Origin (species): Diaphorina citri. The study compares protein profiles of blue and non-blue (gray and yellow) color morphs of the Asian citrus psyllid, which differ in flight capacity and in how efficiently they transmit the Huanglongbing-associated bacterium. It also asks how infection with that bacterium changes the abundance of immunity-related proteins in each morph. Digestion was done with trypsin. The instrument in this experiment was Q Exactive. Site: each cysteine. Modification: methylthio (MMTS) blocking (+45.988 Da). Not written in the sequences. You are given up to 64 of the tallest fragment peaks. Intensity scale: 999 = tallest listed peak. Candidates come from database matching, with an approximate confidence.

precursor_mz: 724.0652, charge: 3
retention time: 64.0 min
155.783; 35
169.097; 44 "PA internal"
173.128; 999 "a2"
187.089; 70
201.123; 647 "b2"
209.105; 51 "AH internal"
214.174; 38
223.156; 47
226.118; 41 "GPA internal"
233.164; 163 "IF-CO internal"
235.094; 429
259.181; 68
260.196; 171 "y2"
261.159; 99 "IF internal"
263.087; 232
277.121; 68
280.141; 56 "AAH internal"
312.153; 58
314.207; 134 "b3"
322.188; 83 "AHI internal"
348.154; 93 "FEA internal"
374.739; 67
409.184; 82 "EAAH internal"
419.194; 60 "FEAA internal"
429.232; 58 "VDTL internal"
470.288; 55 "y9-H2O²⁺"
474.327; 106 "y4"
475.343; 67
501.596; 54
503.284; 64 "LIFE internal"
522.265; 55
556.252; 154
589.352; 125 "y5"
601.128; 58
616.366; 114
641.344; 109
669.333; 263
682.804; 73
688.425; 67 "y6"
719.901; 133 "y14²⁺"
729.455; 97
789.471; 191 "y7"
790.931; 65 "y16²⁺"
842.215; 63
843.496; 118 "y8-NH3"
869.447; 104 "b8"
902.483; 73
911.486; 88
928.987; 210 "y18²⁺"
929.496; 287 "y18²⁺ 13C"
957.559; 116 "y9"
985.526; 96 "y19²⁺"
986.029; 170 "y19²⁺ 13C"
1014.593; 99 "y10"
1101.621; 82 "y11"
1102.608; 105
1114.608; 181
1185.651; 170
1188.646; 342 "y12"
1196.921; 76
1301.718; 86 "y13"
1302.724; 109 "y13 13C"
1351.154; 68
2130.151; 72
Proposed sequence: SLIFEAAHISSGPATVDTLIK - 0.99
PTMs: none | Formula: C98H160N24O31 | Calculated mass: 2169.1681 Da | Precursor mass error: +2.6 ppm | Explained intensity: 64% | Observed mass: 2169.174 Da | Residues whose order the peaks leave open: S1-L2, F4-E5, P13-A14, T18-L19, I20-K21